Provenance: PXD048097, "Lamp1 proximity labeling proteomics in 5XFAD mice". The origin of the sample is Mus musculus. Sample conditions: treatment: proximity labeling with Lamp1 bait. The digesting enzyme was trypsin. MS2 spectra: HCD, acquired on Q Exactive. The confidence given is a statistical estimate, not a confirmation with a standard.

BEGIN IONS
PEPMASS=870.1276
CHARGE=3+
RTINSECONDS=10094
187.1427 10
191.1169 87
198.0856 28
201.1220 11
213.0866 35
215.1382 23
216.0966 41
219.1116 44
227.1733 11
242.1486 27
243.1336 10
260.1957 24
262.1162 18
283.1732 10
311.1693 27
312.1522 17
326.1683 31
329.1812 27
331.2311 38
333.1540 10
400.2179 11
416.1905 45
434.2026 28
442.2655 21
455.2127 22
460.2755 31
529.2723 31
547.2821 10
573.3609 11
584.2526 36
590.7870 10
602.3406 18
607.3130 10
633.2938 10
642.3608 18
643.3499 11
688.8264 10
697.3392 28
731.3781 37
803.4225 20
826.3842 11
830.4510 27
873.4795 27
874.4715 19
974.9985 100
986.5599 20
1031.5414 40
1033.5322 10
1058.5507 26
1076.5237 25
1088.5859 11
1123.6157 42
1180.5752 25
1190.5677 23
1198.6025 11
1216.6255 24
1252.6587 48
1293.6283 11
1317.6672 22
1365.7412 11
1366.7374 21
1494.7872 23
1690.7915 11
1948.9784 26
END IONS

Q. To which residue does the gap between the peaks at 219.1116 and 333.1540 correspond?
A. For a gap of 114.0424, the match is asparagine (N), with residue mass 114.0429.

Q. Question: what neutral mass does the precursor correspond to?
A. The neutral mass is 2607.361 Da, from (m/z − 1.00728) × 3.

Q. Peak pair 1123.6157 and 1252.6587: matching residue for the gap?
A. With a residue mass of 129.0426, glutamate (E) matches the gap of 129.0430.

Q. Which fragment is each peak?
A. 974.9985 y16²⁺; 191.1169 a2; 1252.6587 y10; 416.1905 b4-H2O; 219.1116 b2; 1123.6157 y9; 216.0966 internal NT; 1031.5414 y17²⁺; 331.2311 y3; 584.2526 internal PDLEE; 213.0866 internal PD; 326.1683 internal LPD; 529.2723 b5-H2O; 460.2755 y4; 434.2026 b4; 198.0856 internal NT-H2O; 697.3392 internal PDLEEI; 329.1812 internal NTL; 873.4795 y7; 311.1693 internal NTL-H2O; 1948.9784 y16; 260.1957 y2; 1494.7872 y12; 215.1382 internal TL; 455.2127 internal PDLE; 442.2655 y4-H2O; 986.5599 y8; 803.4225 y13-H2O²⁺; 262.1162 internal FN; 642.3608 b6-H2O; 573.3609 y5; 643.3499 b6-NH3; 227.1733 internal LL; 1365.7412 y11; 187.1427 internal TL-CO; 547.2821 b5; 243.1336 internal LE; 333.1540 b3

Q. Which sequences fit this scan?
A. AFNTLLPDLEEIEHLNWLEALK [almost certain]
Apparently also in the isolation window: LQVEHPVTEM[+15.9949]ITGTDLVEWQLR (3+, m/z 870.78): 242.1486 b2; 602.3406 y4; 607.3130 b5; 731.3781 y5; 830.4510 y6; 1033.5322 b9; 1058.5507 y8; 1216.6255 y10; 1317.6672 y11